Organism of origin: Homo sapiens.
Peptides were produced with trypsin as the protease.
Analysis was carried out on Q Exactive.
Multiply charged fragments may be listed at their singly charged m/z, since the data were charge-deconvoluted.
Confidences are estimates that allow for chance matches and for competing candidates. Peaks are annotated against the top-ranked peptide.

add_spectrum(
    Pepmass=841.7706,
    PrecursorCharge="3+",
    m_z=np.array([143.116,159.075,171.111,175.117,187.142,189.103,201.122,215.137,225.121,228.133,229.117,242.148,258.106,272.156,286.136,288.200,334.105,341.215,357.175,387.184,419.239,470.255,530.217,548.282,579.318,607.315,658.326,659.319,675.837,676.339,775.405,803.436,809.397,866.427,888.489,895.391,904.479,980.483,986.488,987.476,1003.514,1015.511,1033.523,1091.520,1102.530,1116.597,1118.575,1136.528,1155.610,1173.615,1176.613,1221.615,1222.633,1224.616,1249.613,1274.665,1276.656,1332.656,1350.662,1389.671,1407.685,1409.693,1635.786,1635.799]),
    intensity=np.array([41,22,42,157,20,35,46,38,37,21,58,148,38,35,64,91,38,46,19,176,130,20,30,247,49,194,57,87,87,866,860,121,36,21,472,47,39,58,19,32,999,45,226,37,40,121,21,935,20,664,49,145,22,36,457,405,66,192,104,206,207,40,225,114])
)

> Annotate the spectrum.
143.116 is GL-CO internal, 159.075 is TG internal, 171.111 is GL internal, 175.117 is y1, 187.142 is IT-CO internal, 201.122 is VT internal, 215.137 is IT internal, 225.121 is b2-NH3, 228.133 is QV internal, 229.117 is VE internal, 242.148 is b2, 258.106 is QE internal, 272.156 is ITG internal, 286.136 is GLD internal, 288.200 is y2, 334.105 is TEC internal, 341.215 is b3, 357.175 is QVE internal, 387.184 is TGLD internal, 419.239 is y3, 470.255 is b4, 548.282 is y4, 579.318 is a5, 607.315 is b5, 658.326 is y5-H2O, 659.319 is y5-NH3, 675.837 is b12^2, 676.339 is y5, 775.405 is y6, 803.436 is b7, 809.397 is b15-H2O^2, 866.427 is b16-NH3^2, 888.489 is y7, 904.479 is b8, 986.488 is y8-NH3, 1003.514 is y8, 1015.511 is b9-H2O, 1033.523 is b9, 1116.597 is y9, 1136.528 is b10, 1155.610 is y10-H2O, 1173.615 is y10, 1221.615 is a11, 1249.613 is b11, 1274.665 is y11, 1332.656 is b12-H2O, 1350.662 is b12, 1389.671 is b13-H2O, 1407.685 is b13, 1635.799 is b15

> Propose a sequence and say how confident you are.
LQVEHPVTECITGLDLVQEMIR
Confidence in the match: 0.99

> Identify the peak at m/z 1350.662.
m/z 1350.662 = b12; the first 12 residues (LQVEHPVTECIT), charge 1+.

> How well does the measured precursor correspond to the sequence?
Since the calculated m/z is 841.7697, the error works out to +1.1 ppm.

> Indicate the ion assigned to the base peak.
m/z 1003.514: y8, the last 8 residues (DLVQEMIR), charge 1+.

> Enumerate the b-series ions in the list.
b2, b3, b4, b5, b7, b8, b9, b10, b11, b12, b13 and b15.